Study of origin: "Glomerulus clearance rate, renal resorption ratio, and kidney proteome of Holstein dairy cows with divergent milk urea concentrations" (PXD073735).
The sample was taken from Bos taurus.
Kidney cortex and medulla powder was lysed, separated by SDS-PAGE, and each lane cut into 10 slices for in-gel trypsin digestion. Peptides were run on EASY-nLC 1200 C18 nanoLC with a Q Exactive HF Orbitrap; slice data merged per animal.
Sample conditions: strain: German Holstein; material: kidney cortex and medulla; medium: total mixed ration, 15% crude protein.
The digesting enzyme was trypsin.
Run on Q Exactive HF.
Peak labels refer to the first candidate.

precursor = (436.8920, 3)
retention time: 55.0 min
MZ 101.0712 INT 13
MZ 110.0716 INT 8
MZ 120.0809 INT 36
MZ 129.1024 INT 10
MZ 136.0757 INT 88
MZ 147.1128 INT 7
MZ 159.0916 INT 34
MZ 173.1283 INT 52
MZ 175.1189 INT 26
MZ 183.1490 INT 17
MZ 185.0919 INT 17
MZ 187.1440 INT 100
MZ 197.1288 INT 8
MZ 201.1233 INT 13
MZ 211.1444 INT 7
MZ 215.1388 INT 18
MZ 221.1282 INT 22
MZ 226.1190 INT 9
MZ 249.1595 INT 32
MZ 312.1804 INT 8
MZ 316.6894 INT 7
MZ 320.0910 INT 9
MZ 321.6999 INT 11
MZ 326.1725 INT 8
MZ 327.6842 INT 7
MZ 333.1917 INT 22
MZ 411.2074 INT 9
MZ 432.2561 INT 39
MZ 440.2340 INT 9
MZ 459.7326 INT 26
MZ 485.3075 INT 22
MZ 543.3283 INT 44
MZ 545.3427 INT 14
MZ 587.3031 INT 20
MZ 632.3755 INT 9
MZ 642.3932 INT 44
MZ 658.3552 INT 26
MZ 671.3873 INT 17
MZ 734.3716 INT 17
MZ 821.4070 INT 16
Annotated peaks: 175.1189 y1 +R | 432.2561 y4 +SGI | 545.3427 y5 +I | 642.3932 y6 +P | 321.6999 y6^2+ | 221.1282 a2 | 320.0910 internal DGM(+15.99) | 120.0809 imm(F)
ID: TFDGM(+15.99)VPISGIR, 90%
PTMs: oxidation on M5; Theoretical neutral mass: 1307.6544 Da; Explained intensity: 22%; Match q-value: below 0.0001; Organism: Bos taurus; Measured neutral mass: 1307.654 Da
Further peaks fit a co-eluting peptide: YLDPSFFQHR, charge 3, m/z 437.22; its peaks: 312.1804 y2 | 440.2340 y3 | 587.3031 y4 | 734.3716 y5 | 821.4070 y6